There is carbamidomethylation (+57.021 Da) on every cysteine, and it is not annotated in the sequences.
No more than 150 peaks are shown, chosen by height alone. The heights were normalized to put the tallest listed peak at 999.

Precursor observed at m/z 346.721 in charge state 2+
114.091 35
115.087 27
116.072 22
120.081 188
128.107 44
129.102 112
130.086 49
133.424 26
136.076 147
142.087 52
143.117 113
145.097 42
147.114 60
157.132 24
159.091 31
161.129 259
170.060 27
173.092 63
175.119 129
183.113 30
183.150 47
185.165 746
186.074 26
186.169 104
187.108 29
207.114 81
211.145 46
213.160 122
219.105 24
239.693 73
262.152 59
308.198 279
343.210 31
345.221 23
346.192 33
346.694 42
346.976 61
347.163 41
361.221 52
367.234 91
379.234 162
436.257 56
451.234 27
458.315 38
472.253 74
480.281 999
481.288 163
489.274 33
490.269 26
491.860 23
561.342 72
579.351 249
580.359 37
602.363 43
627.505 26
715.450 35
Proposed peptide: IVPLPGP, probable
Modifications: none
Formula: C34H57N7O8
Calculated monoisotopic mass: 691.4269 Da
Share of listed intensity explained: 52%
Cleavages seen: 4 of 6
Specificity: one end was not made by the enzyme
Stretches of unproven order: P3-P5
Assignments: 116.072 = y1, 173.092 = y2, 183.150 = int(PL-CO), 185.165 = a2, 186.169 = a2+i, 211.145 = int(PL), 213.160 = b2, 308.198 = int(PLP), 480.281 = y5, 481.288 = y5+i, 579.351 = y6, 580.359 = y6+i

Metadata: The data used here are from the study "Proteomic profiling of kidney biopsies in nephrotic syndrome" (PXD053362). The biological material was derived from Homo sapiens. Kidney biopsies from children and adults with idiopathic nephrotic syndrome, classified as minimal change disease or focal segmental glomerulosclerosis across three age groups, were laser-microdissected into glomeruli and tubulointerstitium and analysed by label-free proteomics. The aim was to find proteomic patterns related to histological pattern and age. Sample conditions: material: laser-microdissected kidney biopsy tissue (FFPE); clinical group: idiopathic nephrotic syndrome. Cleavage enzyme: trypsin. The fragmentation method was HCD, and the measurements were made on Orbitrap Exploris 480.